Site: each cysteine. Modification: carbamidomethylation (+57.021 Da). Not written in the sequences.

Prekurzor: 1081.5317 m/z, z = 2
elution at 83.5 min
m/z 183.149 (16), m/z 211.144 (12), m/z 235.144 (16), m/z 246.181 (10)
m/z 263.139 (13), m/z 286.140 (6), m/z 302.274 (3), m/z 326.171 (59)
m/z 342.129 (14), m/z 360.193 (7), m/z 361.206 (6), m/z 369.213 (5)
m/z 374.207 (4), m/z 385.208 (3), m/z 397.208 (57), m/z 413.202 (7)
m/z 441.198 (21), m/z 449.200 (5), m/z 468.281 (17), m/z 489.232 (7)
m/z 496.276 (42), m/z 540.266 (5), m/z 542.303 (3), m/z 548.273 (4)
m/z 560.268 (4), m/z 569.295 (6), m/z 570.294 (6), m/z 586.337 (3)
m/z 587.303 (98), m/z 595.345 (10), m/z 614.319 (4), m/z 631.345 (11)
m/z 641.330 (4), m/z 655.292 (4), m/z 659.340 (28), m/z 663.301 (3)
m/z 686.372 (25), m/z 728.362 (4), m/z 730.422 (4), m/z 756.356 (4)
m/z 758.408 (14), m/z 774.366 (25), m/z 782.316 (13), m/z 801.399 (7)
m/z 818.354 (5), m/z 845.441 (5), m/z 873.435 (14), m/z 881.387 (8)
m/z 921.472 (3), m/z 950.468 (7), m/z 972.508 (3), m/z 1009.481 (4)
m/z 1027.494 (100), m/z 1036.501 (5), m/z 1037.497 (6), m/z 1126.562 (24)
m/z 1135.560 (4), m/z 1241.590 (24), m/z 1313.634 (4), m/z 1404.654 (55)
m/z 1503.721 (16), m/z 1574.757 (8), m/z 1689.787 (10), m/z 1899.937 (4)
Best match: VYPLDAVYDVPEDVPEDVK
Match confidence: high
Precursor error: +1.0 ppm | Taxon: Ectocarpus siliculosus | Peptide ends: one end was not made by the enzyme
Fragment ions: y2 246.181, y3 361.206, y5 587.303, y6 686.372, y7 801.399, y9 1027.494, y10 1126.562, y11 1241.590, y12 1404.654, y13 1503.721, y14 1574.757, y15 1689.787, y17 1899.937, y17(2+) 950.468, b2 263.139, b3 360.193, b6 659.340, b7 758.408, b8 921.472, b9 1036.501, b10 1135.560, y5-18 569.295, y9-18 1009.481, b5-18 570.294, b6-18 641.330, a2 235.144, a6 631.345, internal-PL-28 183.149, internal-PL 211.144, internal-DAV 286.140, internal-PLD 326.171, internal-PED 342.129, internal-YPL 374.207, internal-PLDA 397.208, internal-DVPE 441.198, internal-DAVY 449.200, internal-YPLD 489.232, internal-PLDAV 496.276, b9 iso1 1037.497

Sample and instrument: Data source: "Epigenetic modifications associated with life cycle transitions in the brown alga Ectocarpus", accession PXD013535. Organism(s): Ectocarpus siliculosus. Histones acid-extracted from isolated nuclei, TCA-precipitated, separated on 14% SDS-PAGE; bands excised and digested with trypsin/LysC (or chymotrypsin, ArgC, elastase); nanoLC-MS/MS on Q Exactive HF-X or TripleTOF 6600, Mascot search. Sample details: strain: Ec32; material: histones from isolated nuclei; extract: acid-extracted histones, SDS-PAGE gel band, protease digest. The digest was prepared with trypsin. The spectra come from Q Exactive HF-X, and fragmentation was by HCD.